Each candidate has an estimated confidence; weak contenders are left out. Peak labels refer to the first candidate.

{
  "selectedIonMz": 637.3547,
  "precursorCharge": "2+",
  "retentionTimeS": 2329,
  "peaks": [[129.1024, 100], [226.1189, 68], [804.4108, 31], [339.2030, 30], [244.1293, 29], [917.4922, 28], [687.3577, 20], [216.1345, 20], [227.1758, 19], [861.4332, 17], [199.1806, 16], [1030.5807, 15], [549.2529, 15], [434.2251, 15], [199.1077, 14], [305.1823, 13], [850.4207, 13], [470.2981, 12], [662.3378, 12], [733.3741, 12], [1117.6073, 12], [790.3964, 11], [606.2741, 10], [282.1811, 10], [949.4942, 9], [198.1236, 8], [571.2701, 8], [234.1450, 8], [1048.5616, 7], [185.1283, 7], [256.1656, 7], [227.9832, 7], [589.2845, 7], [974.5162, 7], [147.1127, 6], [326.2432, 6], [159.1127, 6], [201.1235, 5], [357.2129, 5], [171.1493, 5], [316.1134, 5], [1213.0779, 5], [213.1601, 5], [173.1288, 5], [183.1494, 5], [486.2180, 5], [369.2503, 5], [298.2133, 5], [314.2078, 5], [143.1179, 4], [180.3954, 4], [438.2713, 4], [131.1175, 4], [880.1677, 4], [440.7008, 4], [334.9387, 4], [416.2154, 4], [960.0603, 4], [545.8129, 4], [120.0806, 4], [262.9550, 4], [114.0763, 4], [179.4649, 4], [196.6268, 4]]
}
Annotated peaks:
- y1 +K, 147.1127
- y2 +S, 234.1450
- y3 +A, 305.1823
- y4 +E, 434.2251
- y5 +D, 549.2529
- y6 +I, 662.3378
- y7 +A, 733.3741
- y8 +A, 804.4108
- y9 +L, 917.4922
- y10 +I, 1030.5807
- y11 +S, 1117.6073
- b2 +(cam)-VS, 244.1293
- b3 +I, 357.2129
- b4 +L, 470.2981
- y4-H2O, 416.2154
- b2-H2O, 226.1189
- b3-H2O, 339.2030
- a1, 129.1024
- a2, 216.1345
- int(SI-CO), 173.1288
- int(LA), 185.1283
- int(IL-CO), 199.1806
- int(SI), 201.1235
- int(IL), 227.1758
- int(LAA), 256.1656
- int(ILA), 298.2133
- int(SIL), 314.2078
- int(DEA), 316.1134
- int(ILAA), 369.2503
Putative peptide: (cam)-VSILAAIDEASK
Confidence: probable, 90%
Share of listed intensity explained: 68% | Protein's organism: Bos taurus | Observed mass: 1272.695 Da

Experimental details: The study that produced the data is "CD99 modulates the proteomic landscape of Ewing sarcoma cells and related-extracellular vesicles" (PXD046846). Sample from Homo sapiens. Conditions of this sample: strain: TC-71; material: extracellular vesicles from cell culture medium; health: Ewing sarcoma; medium: IMDM with 10% vesicle-depleted fetal bovine serum; time: 24 h conditioning; extract: RIPA lysate, tryptic digest. For digestion, trypsin was used. The data come from Q Exactive.